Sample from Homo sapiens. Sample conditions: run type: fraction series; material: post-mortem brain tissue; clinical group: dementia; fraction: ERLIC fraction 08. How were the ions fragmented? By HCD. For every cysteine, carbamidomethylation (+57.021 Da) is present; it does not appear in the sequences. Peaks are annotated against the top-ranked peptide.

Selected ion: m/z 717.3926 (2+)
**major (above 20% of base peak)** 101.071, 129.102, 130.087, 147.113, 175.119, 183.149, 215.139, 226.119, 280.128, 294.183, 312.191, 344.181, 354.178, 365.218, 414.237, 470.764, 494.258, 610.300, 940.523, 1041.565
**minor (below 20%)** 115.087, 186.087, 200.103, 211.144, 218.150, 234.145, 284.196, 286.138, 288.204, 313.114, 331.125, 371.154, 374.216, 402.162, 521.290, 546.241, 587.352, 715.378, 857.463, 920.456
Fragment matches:
y(1) +K 147.11
y(2) +A 218.15
y(6) 587.35
y(9) +PQQ 940.52
y(9)^2+ 470.76
y(10) +T 1041.57
y(10)^2+ 521.29
b(3) +(pyro)-QAP 280.13
b(5) +IT 494.26
y(1)-H2O 129.10
y(1)-NH3 130.09
int(PIT-H2O) 294.18
int(PIT) 312.19
int(PQQ) 354.18
immonium Q 101.07
Best candidate: (pyro)-QAPITPQQGQALAK
Confidence: 90%
Modified residues: cyclisation to pyroglutamate on the N-terminus
Elemental formula: C63H104N18O20
Calculated monoisotopic mass: 1432.7674 Da
Explained intensity: 49%
Precursor neutral mass: 1432.771 Da
Order taken from the database: Q1-P3, P6-Q8, G9-L12